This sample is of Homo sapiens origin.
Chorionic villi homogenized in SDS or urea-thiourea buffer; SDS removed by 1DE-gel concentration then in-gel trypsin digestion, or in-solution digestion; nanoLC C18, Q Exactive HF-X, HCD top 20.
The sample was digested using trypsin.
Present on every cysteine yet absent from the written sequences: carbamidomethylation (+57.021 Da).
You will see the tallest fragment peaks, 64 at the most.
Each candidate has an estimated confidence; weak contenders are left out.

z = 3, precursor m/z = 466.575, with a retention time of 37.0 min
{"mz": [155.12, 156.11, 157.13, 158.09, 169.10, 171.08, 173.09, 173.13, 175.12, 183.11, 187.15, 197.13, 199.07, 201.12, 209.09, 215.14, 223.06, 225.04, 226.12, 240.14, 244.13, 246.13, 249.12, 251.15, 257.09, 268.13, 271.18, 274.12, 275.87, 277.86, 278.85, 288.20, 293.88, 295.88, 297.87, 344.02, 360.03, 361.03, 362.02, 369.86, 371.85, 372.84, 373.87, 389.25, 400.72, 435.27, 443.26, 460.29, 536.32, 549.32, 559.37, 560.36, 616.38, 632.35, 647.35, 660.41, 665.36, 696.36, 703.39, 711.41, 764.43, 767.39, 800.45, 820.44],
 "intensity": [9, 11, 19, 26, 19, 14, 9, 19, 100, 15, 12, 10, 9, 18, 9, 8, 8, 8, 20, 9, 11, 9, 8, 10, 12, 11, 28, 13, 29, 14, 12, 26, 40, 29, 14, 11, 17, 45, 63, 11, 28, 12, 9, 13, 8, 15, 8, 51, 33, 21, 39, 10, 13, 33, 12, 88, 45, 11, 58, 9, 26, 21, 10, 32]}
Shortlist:
1) KDM[Oxidation]DKVETFLR | 0.99
Theoretical neutral mass: 1396.7021 Da
Matched intensity: 25%
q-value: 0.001
Stretches of unproven order: K1-D2, M3-K5
Peak identities:
158.09	y1-17
175.12	y1
226.12	b2-18
244.13	b2
271.18	y2-17
288.20	y2
435.27	y3
536.32	y4
647.35	y5-18
665.36	y5
764.43	y6